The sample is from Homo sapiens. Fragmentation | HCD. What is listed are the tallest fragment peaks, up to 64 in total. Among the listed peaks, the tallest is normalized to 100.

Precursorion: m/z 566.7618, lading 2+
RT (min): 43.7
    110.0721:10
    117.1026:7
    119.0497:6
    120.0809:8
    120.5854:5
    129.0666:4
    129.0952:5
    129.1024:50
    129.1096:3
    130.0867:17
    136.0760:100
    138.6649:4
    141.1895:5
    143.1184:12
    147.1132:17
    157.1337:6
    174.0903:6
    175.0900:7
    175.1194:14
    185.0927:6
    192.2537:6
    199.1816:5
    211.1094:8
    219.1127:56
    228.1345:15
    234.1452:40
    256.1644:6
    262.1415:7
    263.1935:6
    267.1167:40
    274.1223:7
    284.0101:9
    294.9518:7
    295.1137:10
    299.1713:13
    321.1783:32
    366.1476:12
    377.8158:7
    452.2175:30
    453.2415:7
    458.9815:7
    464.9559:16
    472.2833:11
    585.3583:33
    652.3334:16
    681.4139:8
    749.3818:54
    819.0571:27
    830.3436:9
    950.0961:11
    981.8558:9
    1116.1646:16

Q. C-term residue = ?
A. Lysine (K)

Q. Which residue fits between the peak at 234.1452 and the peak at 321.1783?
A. The residue matching the gap of 87.0331 is serine (S), residue mass 87.0320.

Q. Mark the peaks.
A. 147.1132 -> y1 +K; 234.1452 -> y2 +S; 321.1783 -> y3 +S; 452.2175 -> y4 +M; 652.3334 -> y6 +SL; 749.3818 -> y7 +P; 129.1024 -> y1-H2O; 130.0867 -> y1-NH3; 110.0721 -> immonium H

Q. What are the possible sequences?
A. DHMPSLMSSK
Estimated probability: 99%

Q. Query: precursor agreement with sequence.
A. Expected m/z 566.7599; deviation +3.3 ppm.

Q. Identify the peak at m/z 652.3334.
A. The signal at m/z 652.3334 is annotated y6: the last 6 residues (SLMSSK), charge 1+.

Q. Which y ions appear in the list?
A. y1, y2, y3, y4, y6 and y7.

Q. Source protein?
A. Plasmalemma vesicle-associated protein (PLVAP, Q9BX97), residues 273 to 282.